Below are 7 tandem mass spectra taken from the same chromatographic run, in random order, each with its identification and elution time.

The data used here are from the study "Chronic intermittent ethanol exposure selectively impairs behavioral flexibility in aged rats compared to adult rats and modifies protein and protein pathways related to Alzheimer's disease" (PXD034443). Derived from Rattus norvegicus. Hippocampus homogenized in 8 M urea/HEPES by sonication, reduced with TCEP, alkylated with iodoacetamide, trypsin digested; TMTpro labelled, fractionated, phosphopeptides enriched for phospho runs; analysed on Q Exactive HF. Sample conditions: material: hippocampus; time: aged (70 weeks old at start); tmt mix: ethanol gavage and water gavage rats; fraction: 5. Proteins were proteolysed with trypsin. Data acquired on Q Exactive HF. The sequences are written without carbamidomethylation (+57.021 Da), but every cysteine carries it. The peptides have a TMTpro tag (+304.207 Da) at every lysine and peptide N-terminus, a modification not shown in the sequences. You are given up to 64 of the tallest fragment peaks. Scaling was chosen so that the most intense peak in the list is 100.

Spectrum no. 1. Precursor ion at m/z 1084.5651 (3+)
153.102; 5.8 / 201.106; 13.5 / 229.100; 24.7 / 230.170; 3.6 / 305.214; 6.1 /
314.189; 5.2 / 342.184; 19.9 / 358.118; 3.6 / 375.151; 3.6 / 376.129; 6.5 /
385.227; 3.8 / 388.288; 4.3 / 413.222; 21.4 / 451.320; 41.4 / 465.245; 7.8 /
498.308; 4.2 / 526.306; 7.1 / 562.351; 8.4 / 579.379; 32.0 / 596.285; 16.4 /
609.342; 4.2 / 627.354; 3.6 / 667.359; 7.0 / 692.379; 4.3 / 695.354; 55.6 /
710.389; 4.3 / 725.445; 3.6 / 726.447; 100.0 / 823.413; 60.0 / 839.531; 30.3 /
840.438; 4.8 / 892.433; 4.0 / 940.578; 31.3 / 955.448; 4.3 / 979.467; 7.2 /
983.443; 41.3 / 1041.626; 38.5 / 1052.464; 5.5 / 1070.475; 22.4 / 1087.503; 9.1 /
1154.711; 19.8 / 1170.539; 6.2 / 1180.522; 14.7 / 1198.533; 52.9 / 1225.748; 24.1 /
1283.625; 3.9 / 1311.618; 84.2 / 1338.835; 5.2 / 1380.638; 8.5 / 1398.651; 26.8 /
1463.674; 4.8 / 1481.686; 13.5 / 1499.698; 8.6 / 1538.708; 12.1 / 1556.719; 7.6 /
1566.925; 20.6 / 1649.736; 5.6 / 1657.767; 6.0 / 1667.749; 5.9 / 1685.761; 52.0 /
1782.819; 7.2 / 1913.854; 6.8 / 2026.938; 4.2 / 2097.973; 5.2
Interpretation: CMVQCSQLSTGEPMIALTTIFQK
Assignment confidence: high, 99%
Runners-up: n/a
Labelled peaks: 201.106 (int PM-CO), 229.100 (int PM), 305.214 (tag ion), 342.184 (int PMI), 358.118 (int QCS-H2O), 375.151 (int STGE), 376.129 (int QCS), 413.222 (int PMIA), 451.320 (y(1)), 465.245 (b(1)), 526.306 (int PMIAL), 562.351 (y(2)-NH3), 579.379 (y(2)), 596.285 (b(2)), 627.354 (int PMIALT), 667.359 (a(3)), 695.354 (b(3)), 726.447 (y(3)), 823.413 (b(4)), 839.531 (y(4)), 940.578 (y(5)), 955.448 (a(5)), 983.443 (b(5)), 1041.626 (y(6)), 1052.464 (b(6)-H2O), 1070.475 (b(6)), 1154.711 (y(7)), 1170.539 (a(7)), 1180.522 (b(7)-H2O), 1198.533 (b(7)), 1225.748 (y(8)), 1283.625 (a(8)), 1311.618 (b(8)), 1338.835 (y(9)), 1380.638 (b(9)-H2O), 1398.651 (b(9)), 1481.686 (b(10)-H2O), 1499.698 (b(10)), 1538.708 (b(11)-H2O), 1556.719 (b(11)), 1566.925 (y(11)), 1657.767 (a(12)), 1667.749 (b(12)-H2O), 1685.761 (b(12)), 1782.819 (b(13)), 1913.854 (b(14)), 2026.938 (b(15)), 2097.973 (b(16))
Elution time: 100.7 minutes

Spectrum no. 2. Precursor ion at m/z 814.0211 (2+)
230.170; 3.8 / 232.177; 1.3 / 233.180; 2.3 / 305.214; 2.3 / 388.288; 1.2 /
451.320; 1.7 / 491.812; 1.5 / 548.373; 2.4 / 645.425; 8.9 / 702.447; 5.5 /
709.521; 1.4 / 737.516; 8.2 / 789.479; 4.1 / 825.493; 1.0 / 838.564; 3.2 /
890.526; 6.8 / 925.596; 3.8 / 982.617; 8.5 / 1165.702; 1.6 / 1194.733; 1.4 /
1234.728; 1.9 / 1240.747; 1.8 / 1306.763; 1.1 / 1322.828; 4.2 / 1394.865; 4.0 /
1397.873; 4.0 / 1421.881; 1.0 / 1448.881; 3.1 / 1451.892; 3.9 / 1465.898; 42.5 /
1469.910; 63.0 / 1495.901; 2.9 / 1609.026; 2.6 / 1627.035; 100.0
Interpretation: KTSGPPK
Assignment confidence: high, 99%
Runners-up: n/a
Labelled peaks: 305.214 (tag ion), 451.320 (y(1)), 491.812 (b(4) 2+), 548.373 (y(2)), 645.425 (y(3)), 702.447 (y(4)), 709.521 (a(1)), 737.516 (b(1)), 789.479 (y(5)), 838.564 (b(2)), 890.526 (y(6)), 925.596 (b(3)), 982.617 (b(4)), 1627.035 (p)
Elution time: 29.3 minutes

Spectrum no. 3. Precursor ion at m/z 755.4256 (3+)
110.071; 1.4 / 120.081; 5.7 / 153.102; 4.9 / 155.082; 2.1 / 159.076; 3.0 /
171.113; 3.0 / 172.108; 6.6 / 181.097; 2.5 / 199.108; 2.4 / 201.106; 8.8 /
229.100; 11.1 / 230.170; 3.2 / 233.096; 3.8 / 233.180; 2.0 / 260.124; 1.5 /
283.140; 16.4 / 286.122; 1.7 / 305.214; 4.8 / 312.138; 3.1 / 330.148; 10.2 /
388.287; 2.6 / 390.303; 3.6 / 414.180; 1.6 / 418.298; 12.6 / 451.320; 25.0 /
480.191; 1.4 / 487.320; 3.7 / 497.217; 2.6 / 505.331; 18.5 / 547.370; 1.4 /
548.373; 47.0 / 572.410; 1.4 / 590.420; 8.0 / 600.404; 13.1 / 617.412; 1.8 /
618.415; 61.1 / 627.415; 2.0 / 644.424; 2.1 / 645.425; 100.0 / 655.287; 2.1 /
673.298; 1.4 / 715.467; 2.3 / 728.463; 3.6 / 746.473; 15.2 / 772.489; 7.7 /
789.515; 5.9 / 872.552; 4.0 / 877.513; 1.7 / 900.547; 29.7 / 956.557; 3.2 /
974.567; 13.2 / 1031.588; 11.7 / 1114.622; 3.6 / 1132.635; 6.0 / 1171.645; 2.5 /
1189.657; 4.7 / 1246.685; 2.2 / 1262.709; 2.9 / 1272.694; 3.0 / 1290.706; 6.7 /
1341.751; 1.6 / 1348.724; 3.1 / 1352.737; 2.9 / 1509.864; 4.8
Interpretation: ISLPGQMTGTPMTPPK
Assignment confidence: high, 99%
Runners-up: n/a
Labelled peaks: 155.082 (int PG), 159.076 (int TG), 171.113 (int TP-CO), 181.097 (int TP-H2O), 199.108 (int TP), 201.106 (int PM-CO), 229.100 (int PM), 233.096 (int MT), 260.124 (int TGT), 283.140 (int PGQ), 305.214 (tag ion), 312.138 (int TPM-H2O), 330.148 (int TPM), 390.303 (a(1)), 414.180 (int PGQM), 418.298 (b(1)), 451.320 (y(1)), 487.320 (b(2)-H2O), 505.331 (b(2)), 548.373 (y(2)), 590.420 (a(3)), 600.404 (b(3)-H2O), 618.415 (b(3)), 627.415 (y(3)-H2O), 645.425 (y(3)), 715.467 (b(4)), 728.463 (y(4)-H2O), 746.473 (y(4)), 772.489 (b(5)), 872.552 (a(6)), 877.513 (y(5)), 900.547 (b(6)), 956.557 (y(6)-H2O), 974.567 (y(6)), 1031.588 (b(7)), 1114.622 (b(8)-H2O), 1132.635 (b(8)), 1171.645 (b(9)-H2O), 1189.657 (b(9)), 1262.709 (a(10)), 1272.694 (b(10)-H2O), 1290.706 (b(10))
Elution time: 79.6 minutes

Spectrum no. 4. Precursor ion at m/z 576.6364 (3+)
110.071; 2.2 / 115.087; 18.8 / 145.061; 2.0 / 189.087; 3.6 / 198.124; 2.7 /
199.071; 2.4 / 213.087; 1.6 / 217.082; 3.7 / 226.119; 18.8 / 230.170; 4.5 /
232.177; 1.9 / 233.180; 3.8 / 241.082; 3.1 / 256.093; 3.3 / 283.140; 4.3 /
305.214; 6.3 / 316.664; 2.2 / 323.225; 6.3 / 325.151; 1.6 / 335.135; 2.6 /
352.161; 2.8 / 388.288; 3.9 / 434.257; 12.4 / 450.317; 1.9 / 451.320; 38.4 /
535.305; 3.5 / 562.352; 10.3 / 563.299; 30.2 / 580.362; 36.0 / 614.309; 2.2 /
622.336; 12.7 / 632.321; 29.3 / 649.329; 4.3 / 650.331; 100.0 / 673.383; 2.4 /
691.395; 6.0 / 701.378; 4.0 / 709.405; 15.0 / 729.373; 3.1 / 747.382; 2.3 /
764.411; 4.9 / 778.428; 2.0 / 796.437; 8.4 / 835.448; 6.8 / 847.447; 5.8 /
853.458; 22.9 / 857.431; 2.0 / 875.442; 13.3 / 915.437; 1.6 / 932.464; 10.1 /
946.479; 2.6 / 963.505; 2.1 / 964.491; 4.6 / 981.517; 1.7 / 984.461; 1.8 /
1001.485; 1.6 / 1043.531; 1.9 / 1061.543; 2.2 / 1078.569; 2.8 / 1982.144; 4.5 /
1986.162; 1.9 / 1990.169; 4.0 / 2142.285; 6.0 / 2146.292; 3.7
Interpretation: EESPQGSEEK
Assignment confidence: high, 99%
Runners-up: n/a
Labelled peaks: 145.061 (int GS), 189.087 (int ES-CO), 198.124 (int PQ-CO), 199.071 (int ES-H2O), 217.082 (int ES), 226.119 (int PQ), 283.140 (int PQG), 305.214 (tag ion), 434.257 (b(1)), 451.320 (y(1)), 535.305 (a(2)), 562.352 (y(2)-H2O), 563.299 (b(2)), 580.362 (y(2)), 622.336 (a(3)), 632.321 (b(3)-H2O), 650.331 (b(3)), 691.395 (y(3)-H2O), 709.405 (y(3)), 729.373 (b(4)-H2O), 747.382 (b(4)), 778.428 (y(4)-H2O), 796.437 (y(4)), 835.448 (y(5)-H2O), 847.447 (a(5)), 853.458 (y(5)), 857.431 (b(5)-H2O), 875.442 (b(5)), 915.437 (b(6)-NH3), 932.464 (b(6)), 963.505 (y(6)-H2O), 964.491 (y(6)-NH3), 981.517 (y(6)), 1001.485 (b(7)-H2O), 1061.543 (y(7)-NH3), 1078.569 (y(7))
Elution time: 28.3 minutes

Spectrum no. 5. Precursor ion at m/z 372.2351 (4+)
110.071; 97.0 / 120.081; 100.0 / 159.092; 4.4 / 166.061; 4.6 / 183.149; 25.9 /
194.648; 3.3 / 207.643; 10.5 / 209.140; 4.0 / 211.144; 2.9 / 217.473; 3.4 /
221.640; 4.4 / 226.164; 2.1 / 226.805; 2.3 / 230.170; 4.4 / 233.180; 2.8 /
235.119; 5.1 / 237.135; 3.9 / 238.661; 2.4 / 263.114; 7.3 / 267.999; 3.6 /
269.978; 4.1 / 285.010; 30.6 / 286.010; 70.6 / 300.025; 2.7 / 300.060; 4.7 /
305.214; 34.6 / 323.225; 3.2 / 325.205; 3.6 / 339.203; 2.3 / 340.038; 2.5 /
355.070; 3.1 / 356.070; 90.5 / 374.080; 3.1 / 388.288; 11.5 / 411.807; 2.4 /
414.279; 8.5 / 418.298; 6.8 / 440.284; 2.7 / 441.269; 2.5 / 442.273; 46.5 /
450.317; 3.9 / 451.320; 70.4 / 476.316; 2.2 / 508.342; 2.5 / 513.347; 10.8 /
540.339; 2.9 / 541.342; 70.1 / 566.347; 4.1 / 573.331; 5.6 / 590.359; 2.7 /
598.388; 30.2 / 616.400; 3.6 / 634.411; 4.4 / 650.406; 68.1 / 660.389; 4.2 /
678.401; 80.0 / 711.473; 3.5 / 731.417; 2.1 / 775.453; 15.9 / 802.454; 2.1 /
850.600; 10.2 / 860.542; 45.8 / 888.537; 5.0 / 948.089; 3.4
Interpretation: HVHPLFK
Assignment confidence: high, 99%
Runners-up: n/a
Labelled peaks: 110.071 (immonium H), 120.081 (immonium F), 183.149 (int PL-CO), 209.140 (int VH-CO), 211.144 (int PL), 221.640 (b(1) 2+), 226.164 (y(1) 2+), 226.805 (b(3) 3+), 235.119 (int HP), 237.135 (int VH), 305.214 (tag ion), 414.279 (a(1)), 442.273 (b(1)), 451.320 (y(1)), 513.347 (a(2)), 541.342 (b(2)), 598.388 (y(2)), 650.406 (a(3)), 660.389 (b(3)-H2O), 678.401 (b(3)), 711.473 (y(3)), 775.453 (b(4)), 860.542 (a(5)), 888.537 (b(5))
Elution time: 35.7 minutes

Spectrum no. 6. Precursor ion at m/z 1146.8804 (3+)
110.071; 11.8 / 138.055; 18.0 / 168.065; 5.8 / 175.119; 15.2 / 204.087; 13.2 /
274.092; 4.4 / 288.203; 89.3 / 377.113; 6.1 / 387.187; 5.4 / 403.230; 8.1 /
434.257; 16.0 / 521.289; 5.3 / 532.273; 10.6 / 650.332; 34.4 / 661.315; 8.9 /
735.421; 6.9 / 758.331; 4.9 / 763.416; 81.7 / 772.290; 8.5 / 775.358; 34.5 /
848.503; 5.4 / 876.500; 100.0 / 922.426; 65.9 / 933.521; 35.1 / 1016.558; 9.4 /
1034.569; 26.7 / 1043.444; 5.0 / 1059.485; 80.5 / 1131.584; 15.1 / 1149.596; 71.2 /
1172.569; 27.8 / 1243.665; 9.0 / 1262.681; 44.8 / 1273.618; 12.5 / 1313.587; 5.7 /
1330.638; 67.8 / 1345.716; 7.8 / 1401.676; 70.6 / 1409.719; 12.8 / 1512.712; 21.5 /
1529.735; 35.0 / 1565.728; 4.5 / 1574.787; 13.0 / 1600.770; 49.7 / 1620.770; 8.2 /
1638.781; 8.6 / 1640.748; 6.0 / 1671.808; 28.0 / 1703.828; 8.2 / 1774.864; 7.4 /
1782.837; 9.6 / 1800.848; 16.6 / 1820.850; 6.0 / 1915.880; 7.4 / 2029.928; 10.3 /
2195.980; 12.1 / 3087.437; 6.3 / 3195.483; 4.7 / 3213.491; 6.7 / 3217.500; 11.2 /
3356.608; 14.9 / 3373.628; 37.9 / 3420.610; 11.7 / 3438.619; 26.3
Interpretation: ESELLGTDLM[Oxidation]NDEAAQAGTLHFNEEDLR
Assignment confidence: high, 99%
Runners-up: n/a
Labelled peaks: 110.071 (immonium H), 175.119 (y(1)), 288.203 (y(2)), 377.113 (int M[Oxidation]ND), 387.187 (int LGTD), 403.230 (y(3)), 434.257 (b(1)), 521.289 (b(2)), 532.273 (y(4)), 650.332 (b(3)), 661.315 (y(5)), 735.421 (a(4)), 758.331 (y(6)-NH3), 763.416 (b(4)), 775.358 (y(6)), 848.503 (a(5)), 876.500 (b(5)), 922.426 (y(7)), 933.521 (b(6)), 1016.558 (b(7)-H2O), 1034.569 (b(7)), 1059.485 (y(8)), 1131.584 (b(8)-H2O), 1149.596 (b(8)), 1172.569 (y(9)), 1262.681 (b(9)), 1273.618 (y(10)), 1330.638 (y(11)), 1345.716 (b(10)-CH4SO), 1401.676 (y(12)), 1409.719 (b(10)), 1512.712 (y(13)-NH3), 1529.735 (y(13)), 1574.787 (b(12)-CH4SO), 1600.770 (y(14)), 1620.770 (b(12)-H2O), 1638.781 (b(12)), 1671.808 (y(15)), 1703.828 (b(13)-CH4SO), 1774.864 (b(14)-CH4SO), 1782.837 (y(16)-H2O), 1800.848 (y(16)), 1820.850 (b(14)-H2O), 1915.880 (y(17)), 2029.928 (y(18)), 3087.437 (b(26)-CH4SO), 3438.619 (p)
Elution time: 78.8 minutes

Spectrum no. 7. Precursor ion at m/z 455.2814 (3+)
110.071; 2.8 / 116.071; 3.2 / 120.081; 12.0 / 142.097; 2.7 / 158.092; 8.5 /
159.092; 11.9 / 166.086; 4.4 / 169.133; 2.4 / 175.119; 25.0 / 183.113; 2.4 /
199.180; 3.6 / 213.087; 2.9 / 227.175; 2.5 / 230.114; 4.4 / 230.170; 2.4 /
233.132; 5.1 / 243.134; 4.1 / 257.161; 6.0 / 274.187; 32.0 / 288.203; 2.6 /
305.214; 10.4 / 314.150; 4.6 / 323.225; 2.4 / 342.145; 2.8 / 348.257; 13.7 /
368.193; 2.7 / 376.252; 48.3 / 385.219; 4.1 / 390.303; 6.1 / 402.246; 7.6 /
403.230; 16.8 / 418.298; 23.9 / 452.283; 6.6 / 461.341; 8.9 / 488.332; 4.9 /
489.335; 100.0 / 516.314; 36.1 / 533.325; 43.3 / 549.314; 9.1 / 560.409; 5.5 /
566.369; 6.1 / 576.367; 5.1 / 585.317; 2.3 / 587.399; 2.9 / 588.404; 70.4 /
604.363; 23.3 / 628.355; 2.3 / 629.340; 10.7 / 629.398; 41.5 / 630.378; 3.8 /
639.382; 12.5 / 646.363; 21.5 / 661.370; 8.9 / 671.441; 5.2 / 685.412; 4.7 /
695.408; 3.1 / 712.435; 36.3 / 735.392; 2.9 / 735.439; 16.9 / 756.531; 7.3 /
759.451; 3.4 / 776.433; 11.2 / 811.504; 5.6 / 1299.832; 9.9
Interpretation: ALVM[Oxidation]LLEVR
Assignment confidence: high, 99%
Runners-up: n/a
Labelled peaks: 158.092 (y(1)-NH3), 175.119 (y(1)), 199.180 (int LL-CO), 227.175 (int LL), 243.134 (int LE), 257.161 (y(2)-NH3), 274.187 (y(2)), 305.214 (tag ion), 348.257 (a(1)), 376.252 (b(1)), 385.219 (y(3)-H2O), 403.230 (y(3)), 461.341 (a(2)), 489.335 (b(2)), 516.314 (y(4)), 560.409 (a(3)), 588.404 (b(3)), 629.398 (y(5)), 671.441 (b(4)-CH4SO), 712.435 (y(6)-CH4SO), 735.439 (b(4)), 776.433 (y(6)), 811.504 (y(7)-CH4SO)
Elution time: 88.0 minutes